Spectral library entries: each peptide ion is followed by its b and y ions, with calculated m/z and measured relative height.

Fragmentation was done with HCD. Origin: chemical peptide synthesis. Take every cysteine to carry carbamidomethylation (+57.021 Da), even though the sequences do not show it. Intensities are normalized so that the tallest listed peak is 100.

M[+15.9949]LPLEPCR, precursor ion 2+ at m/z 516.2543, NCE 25
261.127=27 b2+,
358.180=1 b3+,
386.195=47 y6++,
432.202=10 y3+,
561.245=6 y4+,
600.306=3 b5+,
674.329=4 y5+,
771.382=100 y6+

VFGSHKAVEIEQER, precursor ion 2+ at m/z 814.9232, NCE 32
175.119=15 y1+,
304.166=6 b3+,
432.220=9 y3+,
528.257=11 b5+,
561.263=9 y4+,
619.828=26 y10++,
656.352=23 b6+,
674.347=15 y5+,
691.855=17 y12++,
727.389=15 b7+,
765.389=23 y13++,
803.389=34 y6+,
826.457=11 b8+,
902.458=32 y7+,
973.495=100 y8+,
1101.590=49 y9+,
1382.702=6 y12+

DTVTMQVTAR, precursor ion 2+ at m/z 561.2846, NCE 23
175.119=3 y1+,
217.082=19 b2+,
246.156=6 y2+,
316.150=11 b3+,
347.204=14 y3+,
353.189=3 y6++,
403.713=5 y7++,
417.198=18 b4+,
446.272=16 y4+,
453.247=21 y8++,
548.238=4 b5+,
574.331=35 y5+,
676.297=3 b6+,
705.371=41 y6+,
775.365=4 b7+,
806.419=100 y7+,
876.413=1 b8+,
905.487=24 y8+

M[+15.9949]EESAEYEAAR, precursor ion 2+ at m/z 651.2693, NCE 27
175.119=9 y1+,
246.156=10 y2+,
277.085=84 b2+,
317.193=24 y3+,
406.128=68 b3+,
446.236=26 y4+,
493.160=13 b4+,
513.230=1 y9++,
564.197=6 b5+,
609.299=54 y5+,
693.240=6 b6+,
738.342=52 y6+,
809.379=47 y7+,
856.303=2 b7+,
896.411=100 y8+,
985.346=1 b8+,
1025.453=72 y9+,
1154.496=13 y10+